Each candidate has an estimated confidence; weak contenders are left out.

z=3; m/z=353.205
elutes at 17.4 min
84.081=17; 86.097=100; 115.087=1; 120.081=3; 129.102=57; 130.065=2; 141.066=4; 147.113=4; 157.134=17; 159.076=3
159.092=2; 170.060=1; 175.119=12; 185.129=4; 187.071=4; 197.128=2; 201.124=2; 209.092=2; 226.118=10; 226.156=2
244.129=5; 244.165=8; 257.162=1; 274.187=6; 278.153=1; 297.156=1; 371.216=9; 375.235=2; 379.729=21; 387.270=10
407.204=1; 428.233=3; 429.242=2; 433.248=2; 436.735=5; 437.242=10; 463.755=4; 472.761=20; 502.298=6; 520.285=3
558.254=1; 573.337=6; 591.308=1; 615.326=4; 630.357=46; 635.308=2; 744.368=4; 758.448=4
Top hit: IADKGADIVR
ID confidence: very high
PTMs: none; Bond coverage: 9 of 9; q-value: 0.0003; Observed mass: 1056.593 Da; Residues whose order the peaks leave open: none
Fragment ions:
86.097 → Imm-L/I
630.357 → y6
379.729 → y7(2+)
472.761 → y9(2+)
157.134 → a2
84.081 → Imm-K-17
175.119 → y1
437.242 → y8(2+)
387.270 → y3
371.216 → y7-17(2+)
573.337 → y5
502.298 → y4
274.187 → y2
244.129 → internal-DK
185.129 → b2
758.448 → y7
187.071 → internal-AD
463.755 → y9-18(2+)
159.076 → internal-AD-28
428.233 → y8-18(2+)
257.162 → y2-17

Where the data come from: Sample details: organism: Frankia alni; strain: ACN14a. The peptides result from digestion with trypsin. The instrument was Q Exactive HF.